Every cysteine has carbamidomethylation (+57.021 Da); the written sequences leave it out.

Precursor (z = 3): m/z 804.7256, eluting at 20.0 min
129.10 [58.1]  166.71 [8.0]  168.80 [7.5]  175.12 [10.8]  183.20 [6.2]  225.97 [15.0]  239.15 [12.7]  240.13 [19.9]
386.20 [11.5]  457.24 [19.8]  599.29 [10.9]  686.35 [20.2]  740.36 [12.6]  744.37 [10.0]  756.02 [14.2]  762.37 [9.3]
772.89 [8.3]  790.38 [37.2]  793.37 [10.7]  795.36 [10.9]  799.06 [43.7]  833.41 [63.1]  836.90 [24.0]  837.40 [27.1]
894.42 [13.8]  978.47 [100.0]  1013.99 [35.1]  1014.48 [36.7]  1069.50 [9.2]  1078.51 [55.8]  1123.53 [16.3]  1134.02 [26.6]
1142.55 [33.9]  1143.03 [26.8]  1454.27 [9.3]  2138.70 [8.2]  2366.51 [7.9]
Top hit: KQEAPADWDRPLGN(+0.98)GSTTAPSGR
Posterior probability: 85%
Next best: none close
PTMs: deamidation on N14; Chemical formula: C101H158N32O37; Monoisotopic mass: 2411.1466 Da; Share of listed intensity explained: 69%; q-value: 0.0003; Measured neutral mass: 2411.155 Da; Order not shown by the fragments: P5-A6, W8-D9, P11-N14, G15-G22
Ion assignments: y1 (175.12), y9 (833.41), y14²⁺ (686.35), y16²⁺ (836.90), y17²⁺ (894.42), y19²⁺ (978.47), y20²⁺ (1013.99), y21²⁺ (1078.51), y22²⁺ (1142.55), b3 (386.20), b4 (457.24), b7 (740.36), b10²⁺ (599.29), b14²⁺ (790.38), y21-H2O²⁺ (1069.50), y22-NH3²⁺ (1134.02), b2-H2O (239.15), b2-NH3 (240.13), parent-NH3³⁺ (799.06), y16²⁺+i (837.40)

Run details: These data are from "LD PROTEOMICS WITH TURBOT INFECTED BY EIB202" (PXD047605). Source organism: Scophthalmus maximus. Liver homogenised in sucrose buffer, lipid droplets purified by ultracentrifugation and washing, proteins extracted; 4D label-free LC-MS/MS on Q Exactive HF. The sample: material: liver lipid droplets; time: 48 hours post-injection; treatment: PBS injection (control). Enzyme: trypsin. MS2 spectra: HCD, acquired on Q Exactive HF.